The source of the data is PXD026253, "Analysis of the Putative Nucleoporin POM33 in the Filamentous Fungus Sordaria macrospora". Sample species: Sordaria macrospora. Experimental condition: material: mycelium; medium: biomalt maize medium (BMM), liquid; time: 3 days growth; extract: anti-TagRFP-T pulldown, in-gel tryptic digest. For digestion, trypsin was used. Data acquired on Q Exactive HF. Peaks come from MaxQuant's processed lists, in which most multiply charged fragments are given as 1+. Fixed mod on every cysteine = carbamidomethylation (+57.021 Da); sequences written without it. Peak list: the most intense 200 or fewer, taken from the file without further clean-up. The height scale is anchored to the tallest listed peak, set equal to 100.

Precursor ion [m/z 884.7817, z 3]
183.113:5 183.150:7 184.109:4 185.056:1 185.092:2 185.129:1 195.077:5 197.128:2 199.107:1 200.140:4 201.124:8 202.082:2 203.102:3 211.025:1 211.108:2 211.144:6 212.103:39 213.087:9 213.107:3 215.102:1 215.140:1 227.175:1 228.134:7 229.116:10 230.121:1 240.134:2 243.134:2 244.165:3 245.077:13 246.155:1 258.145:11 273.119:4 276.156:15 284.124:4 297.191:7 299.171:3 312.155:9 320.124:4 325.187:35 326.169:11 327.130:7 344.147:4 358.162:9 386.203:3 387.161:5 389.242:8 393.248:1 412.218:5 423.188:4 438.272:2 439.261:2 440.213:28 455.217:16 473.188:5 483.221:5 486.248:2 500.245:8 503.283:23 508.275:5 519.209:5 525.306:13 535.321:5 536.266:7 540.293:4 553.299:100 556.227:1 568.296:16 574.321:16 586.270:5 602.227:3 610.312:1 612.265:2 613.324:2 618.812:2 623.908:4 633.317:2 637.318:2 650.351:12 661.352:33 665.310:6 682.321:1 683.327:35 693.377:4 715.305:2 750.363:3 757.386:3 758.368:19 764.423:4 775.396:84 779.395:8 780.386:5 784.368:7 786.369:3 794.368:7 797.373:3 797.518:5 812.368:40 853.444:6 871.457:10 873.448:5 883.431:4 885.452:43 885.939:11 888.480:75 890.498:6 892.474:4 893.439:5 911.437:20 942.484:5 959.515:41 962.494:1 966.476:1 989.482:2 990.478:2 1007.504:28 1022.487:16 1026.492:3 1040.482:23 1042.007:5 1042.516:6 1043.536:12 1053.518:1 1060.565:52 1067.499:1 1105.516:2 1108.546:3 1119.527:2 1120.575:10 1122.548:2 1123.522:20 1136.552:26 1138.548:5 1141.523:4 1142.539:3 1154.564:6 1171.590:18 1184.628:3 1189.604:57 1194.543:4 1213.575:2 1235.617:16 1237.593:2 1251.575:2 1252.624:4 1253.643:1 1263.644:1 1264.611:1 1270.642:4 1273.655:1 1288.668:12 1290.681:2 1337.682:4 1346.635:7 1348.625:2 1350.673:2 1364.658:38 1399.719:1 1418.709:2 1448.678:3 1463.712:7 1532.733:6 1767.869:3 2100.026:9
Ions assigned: 276.156 [y2], 389.242 [y3], 503.283 [y4], 574.321 [y5], 661.352 [y6], 775.396 [y7], 888.480 [y8], 959.515 [y9], 1060.565 [y10], 1189.604 [y11], 1288.668 [y12], 1532.733 [y14], 2100.026 [y19], 229.116 [b2], 326.169 [b3], 440.213 [b4], 553.299 [b5], 650.351 [b6], 1007.504 [b9], 1235.617 [b11], 1364.658 [b12], 1463.712 [b13], 258.145 [y2-H2O], 757.386 [y7-H2O], 758.368 [y7-NH3], 871.457 [y8-NH3], 942.484 [y9-NH3], 1043.536 [y10-NH3], 1171.590 [y11-H2O], 1399.719 [y13-H2O], 1042.007 [y19-NH3++], 211.108 [b2-H2O], 423.188 [b4-NH3], 536.266 [b5-NH3], 633.317 [b6-NH3], 990.478 [b9-NH3], 1346.635 [b12-H2O], 201.124 [a2], 412.218 [a4], 525.306 [a5], 183.150 [internal-LP-CO], 184.109 [internal-PN-CO], 185.092 [internal-DP-CO], 185.129 [internal-AL], 200.140 [internal-NL-CO], 202.082 [internal-NS], 211.144 [internal-LP], 212.103 [internal-PN], 213.087 [internal-DP], 215.140 [internal-EL-CO], 228.134 [internal-NL], 243.134 [internal-EL], 245.077 [internal-DE], 273.119 [internal-NSA], 299.171 [internal-ALN], 325.187 [internal-PNL], 327.130 [internal-DPN], 344.147 [internal-DEV], 358.162 [internal-LDE], 386.203 [internal-ALNS], 387.161 [internal-NSAN], 438.272 [internal-NLPL], 455.217 [internal-PLDE], 473.188 [internal-DELD], 535.321 [internal-PNLPL], 568.296 [internal-PLDEL], 683.327 [internal-PLDELD], 213.107 [internal-PN isotope], 230.121 [b2 isotope], 1042.516 [y19-NH3++ isotope]
Best hit: LDPNLPLDELDEVETALNSANIEK
Est. probability: 99%
Modified residues: none
Elemental formula: C114H186N28O44
Mass error: +2.1 ppm
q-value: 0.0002
Taxon: Sordaria macrospora